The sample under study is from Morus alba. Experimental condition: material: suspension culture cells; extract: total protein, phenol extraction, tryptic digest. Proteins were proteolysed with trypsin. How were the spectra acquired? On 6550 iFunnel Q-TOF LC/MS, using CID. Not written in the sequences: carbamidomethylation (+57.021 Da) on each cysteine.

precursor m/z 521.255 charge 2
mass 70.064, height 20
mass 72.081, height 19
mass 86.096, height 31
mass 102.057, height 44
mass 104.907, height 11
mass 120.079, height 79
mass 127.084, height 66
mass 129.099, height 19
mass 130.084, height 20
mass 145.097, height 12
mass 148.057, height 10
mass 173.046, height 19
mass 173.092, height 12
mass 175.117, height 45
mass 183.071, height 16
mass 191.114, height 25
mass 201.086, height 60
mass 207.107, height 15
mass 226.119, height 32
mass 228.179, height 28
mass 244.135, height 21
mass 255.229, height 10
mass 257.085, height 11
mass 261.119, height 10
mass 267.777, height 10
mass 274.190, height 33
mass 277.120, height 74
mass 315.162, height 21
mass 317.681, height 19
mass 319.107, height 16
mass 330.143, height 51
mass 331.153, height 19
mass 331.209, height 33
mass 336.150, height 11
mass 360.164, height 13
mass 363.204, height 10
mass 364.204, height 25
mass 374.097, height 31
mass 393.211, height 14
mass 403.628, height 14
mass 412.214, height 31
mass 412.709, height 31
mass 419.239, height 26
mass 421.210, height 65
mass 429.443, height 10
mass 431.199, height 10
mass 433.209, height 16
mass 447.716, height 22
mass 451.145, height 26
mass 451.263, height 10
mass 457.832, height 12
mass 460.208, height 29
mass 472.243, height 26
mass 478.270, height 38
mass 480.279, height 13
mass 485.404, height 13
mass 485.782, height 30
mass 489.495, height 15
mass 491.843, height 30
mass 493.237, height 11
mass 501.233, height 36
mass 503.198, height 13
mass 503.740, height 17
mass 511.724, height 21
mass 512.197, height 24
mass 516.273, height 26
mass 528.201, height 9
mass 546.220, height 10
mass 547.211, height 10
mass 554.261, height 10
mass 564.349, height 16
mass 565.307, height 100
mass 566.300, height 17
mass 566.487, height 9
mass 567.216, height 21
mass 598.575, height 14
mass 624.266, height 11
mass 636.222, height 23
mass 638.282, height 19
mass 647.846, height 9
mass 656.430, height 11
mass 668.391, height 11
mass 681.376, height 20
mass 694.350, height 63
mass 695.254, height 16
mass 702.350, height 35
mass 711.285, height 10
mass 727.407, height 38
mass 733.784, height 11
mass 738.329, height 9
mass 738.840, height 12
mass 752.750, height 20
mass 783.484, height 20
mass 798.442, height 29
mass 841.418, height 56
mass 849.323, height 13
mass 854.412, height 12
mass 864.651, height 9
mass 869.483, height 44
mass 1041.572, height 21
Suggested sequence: EAFESFGVR
Certainty: confident
Molecular formula: C47H68N12O15
Bond coverage: 7 of 8
Observed mass: 1040.495 Da
Interpreted peaks: {"175.117": "y1", "274.190": "y2", "331.209": "y3", "478.270": "y4", "565.307": "y5", "694.350": "y6", "841.418": "y7", "421.210": "y7++", "201.086": "b2", "711.285": "b6", "412.214": "y7-H2O++", "447.716": "y8-H2O++", "330.143": "b3-H2O", "546.220": "b5-H2O", "173.092": "a2", "72.081": "Imm-V", "120.079": "Imm-F"}